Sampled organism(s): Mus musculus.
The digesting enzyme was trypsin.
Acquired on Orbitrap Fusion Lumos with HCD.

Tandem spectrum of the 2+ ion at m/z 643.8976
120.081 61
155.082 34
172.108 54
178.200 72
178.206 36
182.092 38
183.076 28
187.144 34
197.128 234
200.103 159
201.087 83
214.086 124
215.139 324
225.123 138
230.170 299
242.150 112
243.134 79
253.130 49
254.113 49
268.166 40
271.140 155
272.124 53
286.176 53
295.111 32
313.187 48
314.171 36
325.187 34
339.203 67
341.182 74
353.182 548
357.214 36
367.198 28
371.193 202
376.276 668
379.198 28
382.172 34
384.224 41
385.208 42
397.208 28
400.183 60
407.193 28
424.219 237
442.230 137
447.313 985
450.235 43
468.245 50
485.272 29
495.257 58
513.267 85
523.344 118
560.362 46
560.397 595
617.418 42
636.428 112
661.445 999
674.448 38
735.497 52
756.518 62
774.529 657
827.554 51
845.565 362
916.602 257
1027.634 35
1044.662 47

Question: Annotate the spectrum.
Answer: 376.276: y1 +K[TMT6plex]; 447.313: y2 +A; 560.397: y3 +L; 661.445: y4 +T; 774.529: y5 +L; 845.565: y6 +A; 916.602: y7 +A; 1044.662: y8 +Q; 243.134: b2 +EI; 371.193: b3 +Q; 442.230: b4 +A; 513.267: b5 +A; 756.518: y5-H2O; 827.554: y6-H2O; 1027.634: y8-NH3; 225.123: b2-H2O; 353.182: b3-H2O; 424.219: b4-H2O; 495.257: b5-H2O; 215.139: a2; 485.272: a5; 172.108: int. QA-CO; 200.103: int. QA; 242.150: int. IQ; 268.166: int. ALT-H2O; 271.140: int. QAA; 286.176: int. ALT; 313.187: int. IQA; 357.214: int. AALT; 384.224: int. IQAA; 230.170: whole tag

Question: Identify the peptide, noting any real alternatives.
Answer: EIQAALTLAK[TMT6plex] - almost certain

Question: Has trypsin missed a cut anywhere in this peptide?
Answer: No.